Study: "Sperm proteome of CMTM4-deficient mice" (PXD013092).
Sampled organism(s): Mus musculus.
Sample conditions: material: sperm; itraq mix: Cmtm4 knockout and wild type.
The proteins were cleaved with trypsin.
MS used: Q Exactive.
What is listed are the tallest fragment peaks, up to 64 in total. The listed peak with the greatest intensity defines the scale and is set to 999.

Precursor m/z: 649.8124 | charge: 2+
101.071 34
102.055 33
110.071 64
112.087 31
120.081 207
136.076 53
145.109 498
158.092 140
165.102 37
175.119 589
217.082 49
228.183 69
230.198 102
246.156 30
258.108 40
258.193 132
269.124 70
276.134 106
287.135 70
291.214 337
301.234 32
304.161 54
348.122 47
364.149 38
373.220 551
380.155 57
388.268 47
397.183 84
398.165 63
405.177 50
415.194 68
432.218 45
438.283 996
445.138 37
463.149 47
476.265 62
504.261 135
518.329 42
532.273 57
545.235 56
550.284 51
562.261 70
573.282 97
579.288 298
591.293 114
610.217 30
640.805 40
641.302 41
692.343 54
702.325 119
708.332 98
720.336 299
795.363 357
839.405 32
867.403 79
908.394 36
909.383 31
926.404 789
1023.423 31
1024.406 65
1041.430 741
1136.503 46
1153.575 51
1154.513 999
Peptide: (itraq4)-LDMSEFQER (confidence 0.99)
Mods: an iTRAQ 4-plex tag on the N-terminus; Elemental formula: C52[13C]3H87N14[15N]O19S; Matched intensity: 66%; Cleavages seen: 8 of 8; Source protein: Mitochondrial disaggregase (Clpb, Q60649); Taxon: Mus musculus; Measured neutral mass: 1297.610 Da
What each peak is:
imm. Q 101.071
imm. E 102.055
imm. R-17 112.087
imm. F 120.081
cleaved tag 145.109
y1-17 158.092
y1 175.119
SE internal 217.082
a1 230.198
QE internal 258.108
b1 258.193
FQ internal 276.134
y2-17 287.135
y2 304.161
MSE internal 348.122
SEF internal 364.149
b2 373.220
EFQ internal 405.177
y3-17 415.194
y3 432.218
DMSE internal 463.149
a3 476.265
b3 504.261
y4-17 562.261
b4-18 573.282
y4 579.288
b4 591.293
precursor-18^2 640.805
precursor-17^2 641.302
a5 692.343
b5-18 702.325
y5 708.332
b5 720.336
y6 795.363
a6 839.405
b6 867.403
y7-18 908.394
y7-17 909.383
y7 926.404
y8-18 1023.423
y8-17 1024.406
y8 1041.430